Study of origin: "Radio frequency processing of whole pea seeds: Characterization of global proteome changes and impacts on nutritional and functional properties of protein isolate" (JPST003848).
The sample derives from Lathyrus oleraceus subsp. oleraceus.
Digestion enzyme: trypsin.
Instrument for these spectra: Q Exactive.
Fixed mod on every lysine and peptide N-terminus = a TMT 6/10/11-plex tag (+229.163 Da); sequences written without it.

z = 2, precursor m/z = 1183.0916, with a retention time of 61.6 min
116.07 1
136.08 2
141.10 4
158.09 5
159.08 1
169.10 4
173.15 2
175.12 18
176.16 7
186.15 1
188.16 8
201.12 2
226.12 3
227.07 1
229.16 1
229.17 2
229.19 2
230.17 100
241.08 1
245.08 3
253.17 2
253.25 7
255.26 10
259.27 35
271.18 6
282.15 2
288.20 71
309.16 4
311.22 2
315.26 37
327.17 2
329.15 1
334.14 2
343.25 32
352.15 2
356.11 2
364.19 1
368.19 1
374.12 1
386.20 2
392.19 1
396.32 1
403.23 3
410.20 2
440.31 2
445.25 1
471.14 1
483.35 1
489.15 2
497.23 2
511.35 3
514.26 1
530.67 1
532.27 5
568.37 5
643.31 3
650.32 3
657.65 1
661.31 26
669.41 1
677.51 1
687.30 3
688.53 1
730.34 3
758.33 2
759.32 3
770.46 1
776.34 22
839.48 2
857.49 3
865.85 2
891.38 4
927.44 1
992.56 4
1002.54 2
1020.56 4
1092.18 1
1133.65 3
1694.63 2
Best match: IPAGTTSYLVNQDDEEDLR
Chance of being right: 0.50
Alternatives: LPAGTTSYLVNQDDEEDLR (prob. 0.50)
Leucine and isoleucine cannot be told apart here.
What each peak is for the first candidate: immonium Y at 136.08 | PA-CO internal at 141.10 | y1-NH3 at 158.09 | GT internal at 159.08 | PA internal at 169.10 | y1 at 175.12 | PAG internal at 226.12 | DE-H2O internal at 227.07 | intact tag at 230.17 | DE internal at 245.08 | y2-NH3 at 271.18 | y2 at 288.20 | a1 at 315.26 | PAGT internal at 327.17 | TSY-H2O internal at 334.14 | b1 at 343.25 | TSY internal at 352.15 | DEE-H2O internal at 356.11 | SYL internal at 364.19 | DEE internal at 374.12 | y3-NH3 at 386.20 | y3 at 403.23 | b2 at 440.31 | a3 at 483.35 | DDEE internal at 489.15 | b3 at 511.35 | y4-H2O at 514.26 | y4 at 532.27 | b4 at 568.37 | y5-H2O at 643.31 | y5 at 661.31 | b5 at 669.41 | y6-H2O at 758.33 | y6-NH3 at 759.32 | b6 at 770.46 | y6 at 776.34 | b7-H2O at 839.48 | b7 at 857.49 | y7 at 891.38 | a8 at 992.56 | b8-H2O at 1002.54 | b8 at 1020.56 | b9 at 1133.65